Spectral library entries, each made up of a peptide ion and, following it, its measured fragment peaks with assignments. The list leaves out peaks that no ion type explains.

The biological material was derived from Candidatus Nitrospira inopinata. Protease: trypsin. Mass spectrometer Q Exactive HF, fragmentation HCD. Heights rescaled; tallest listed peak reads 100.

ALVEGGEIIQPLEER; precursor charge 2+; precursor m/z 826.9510
<157.1339, 40> [a2]
<175.1195, 72> [y1]
<185.1289, 86> [b2]
<201.1232, 12> [int(VE-CO)]
<229.1187, 28> [int(VE)]
<284.1975, 28> [b3]
<304.1622, 25> [y2]
<357.1760, 11> [int(GGEI)]
<643.3428, 100> [y5]
<656.3221, 12> [b7]
<754.3733, 17> [y6-NH3]
<771.4011, 47> [y6]
<884.4849, 78> [y7]
<997.5693, 52> [y8]
<1126.6208, 15> [y9]
<1183.6360, 31> [y10]
<1240.6575, 70> [y11]
<1369.7004, 49> [y12]
How sure: 0.99